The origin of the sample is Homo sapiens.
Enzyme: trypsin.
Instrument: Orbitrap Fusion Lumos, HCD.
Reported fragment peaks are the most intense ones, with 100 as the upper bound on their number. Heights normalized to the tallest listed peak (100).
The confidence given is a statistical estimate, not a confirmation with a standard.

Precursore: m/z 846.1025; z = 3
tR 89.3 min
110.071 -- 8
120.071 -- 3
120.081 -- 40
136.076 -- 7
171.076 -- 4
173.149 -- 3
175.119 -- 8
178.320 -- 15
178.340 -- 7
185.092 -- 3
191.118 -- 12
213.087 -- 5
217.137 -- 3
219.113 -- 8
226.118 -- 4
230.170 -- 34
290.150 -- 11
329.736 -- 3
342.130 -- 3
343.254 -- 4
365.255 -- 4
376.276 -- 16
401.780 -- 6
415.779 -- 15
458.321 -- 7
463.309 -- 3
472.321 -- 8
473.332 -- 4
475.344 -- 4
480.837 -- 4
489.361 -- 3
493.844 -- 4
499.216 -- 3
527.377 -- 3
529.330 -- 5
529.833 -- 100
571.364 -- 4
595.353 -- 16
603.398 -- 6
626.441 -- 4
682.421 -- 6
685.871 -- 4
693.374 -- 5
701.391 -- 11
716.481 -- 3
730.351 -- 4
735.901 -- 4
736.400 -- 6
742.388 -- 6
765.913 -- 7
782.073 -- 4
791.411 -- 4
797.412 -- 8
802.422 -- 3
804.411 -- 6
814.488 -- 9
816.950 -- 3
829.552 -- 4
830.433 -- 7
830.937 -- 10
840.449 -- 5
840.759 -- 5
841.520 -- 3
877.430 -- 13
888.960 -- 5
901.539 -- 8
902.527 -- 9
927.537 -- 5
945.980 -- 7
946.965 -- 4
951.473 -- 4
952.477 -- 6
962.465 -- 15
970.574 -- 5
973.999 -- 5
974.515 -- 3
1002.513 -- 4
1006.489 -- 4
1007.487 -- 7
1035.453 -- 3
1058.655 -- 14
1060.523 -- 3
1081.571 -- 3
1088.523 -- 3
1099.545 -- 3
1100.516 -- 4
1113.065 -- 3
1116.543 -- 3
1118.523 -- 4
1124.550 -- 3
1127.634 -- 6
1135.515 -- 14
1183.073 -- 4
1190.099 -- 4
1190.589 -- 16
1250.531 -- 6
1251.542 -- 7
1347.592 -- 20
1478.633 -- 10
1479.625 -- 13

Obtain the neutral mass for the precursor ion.
Result 2535.286 Da; calc: (m/z − 1.00728) × 3.

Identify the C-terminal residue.
Phenylalanine, symbol F.

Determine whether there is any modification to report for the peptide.
Yes, it has a TMT 6/10/11-plex tag on the N-terminus and a TMT 6/10/11-plex tag on K2.

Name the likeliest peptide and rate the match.
1) [TMT6plex]-AK[TMT6plex]ATLDMPDEEFRFNFF (confident)

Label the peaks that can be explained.
120.08 (F immonium), 230.17 (whole tag), 329.74 (b2²⁺), 342.13 (int(PDE)), 365.26 (b3²⁺), 415.78 (b4²⁺), 463.31 (b5-H2O²⁺), 472.32 (b5²⁺), 529.83 (b6²⁺), 595.35 (b7²⁺), 701.39 (b9²⁺), 765.91 (b10²⁺), 830.43 (b11²⁺), 830.94 (b11²⁺+i), 877.43 (y6), 1058.66 (b6), 1135.52 (y8), 1250.53 (y9), 1251.54 (y9+i), 1347.59 (y10), 1478.63 (y11), 1479.63 (y11+i)

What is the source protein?
UPF0488 protein C8orf33 (C8orf33, Q9H7E9), residues 213 to 229.

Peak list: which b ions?
b2, b3, b4, b5, b6, b7, b9, b10 and b11.

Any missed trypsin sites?
Missed cleavage count: 2; located after K2 and R13.